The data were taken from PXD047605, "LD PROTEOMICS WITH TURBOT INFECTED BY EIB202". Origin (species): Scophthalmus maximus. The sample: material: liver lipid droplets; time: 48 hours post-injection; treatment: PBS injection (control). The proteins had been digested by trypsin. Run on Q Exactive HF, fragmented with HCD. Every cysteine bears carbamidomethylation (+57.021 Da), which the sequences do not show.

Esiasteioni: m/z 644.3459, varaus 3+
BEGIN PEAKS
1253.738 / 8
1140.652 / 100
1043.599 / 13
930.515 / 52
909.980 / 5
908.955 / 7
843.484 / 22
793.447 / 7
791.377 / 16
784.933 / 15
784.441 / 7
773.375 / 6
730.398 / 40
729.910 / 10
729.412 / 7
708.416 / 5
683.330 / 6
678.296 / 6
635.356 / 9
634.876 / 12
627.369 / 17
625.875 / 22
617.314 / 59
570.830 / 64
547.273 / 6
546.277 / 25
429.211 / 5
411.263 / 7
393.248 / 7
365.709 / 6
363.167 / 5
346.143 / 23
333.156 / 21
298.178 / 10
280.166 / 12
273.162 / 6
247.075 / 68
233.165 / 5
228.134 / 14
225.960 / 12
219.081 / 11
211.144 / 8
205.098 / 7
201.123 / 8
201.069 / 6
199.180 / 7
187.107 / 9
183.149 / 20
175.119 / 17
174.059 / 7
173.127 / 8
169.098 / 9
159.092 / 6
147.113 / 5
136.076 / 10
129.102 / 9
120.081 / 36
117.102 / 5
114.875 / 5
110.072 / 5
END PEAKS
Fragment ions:
| m/z | ion |
|---|---|
| 175.119 | y1 |
| 546.277 | y4 |
| 617.314 | y5 |
| 730.398 | y6 |
| 843.484 | y7 |
| 930.515 | y8 |
| 1043.599 | y9 |
| 1140.652 | y10 |
| 570.830 | y10(2+) |
| 1253.738 | y11 |
| 627.369 | y11(2+) |
| 729.412 | y13(2+) |
| 793.447 | y14(2+) |
| 247.075 | b2 |
| 346.143 | b3 |
| 678.296 | b6 |
| 791.377 | b7 |
| 784.441 | y14-H2O(2+) |
| 784.933 | y14-NH3(2+) |
| 219.081 | a2 |
| 173.127 | internal IS-CO |
| 183.149 | internal LP-CO |
| 201.123 | internal IS |
| 205.098 | internal GF |
| 211.144 | internal LP |
| 228.134 | internal VQ |
| 280.166 | internal PIS-H2O |
| 298.178 | internal PIS |
| 333.156 | internal QGF |
| 411.263 | internal LPIS |
| 110.072 | imm. H |
| 120.081 | imm. F |
| 729.910 | y13(2+) iso1 |
Best candidate: MDVQGFLPISLIASFHR
Probability correct: 99%
Precursor mass error: +1.2 ppm
Bond coverage: 12 of 16
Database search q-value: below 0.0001
Residues the ladder does not order: M1-D2, G5-F6, S14-H16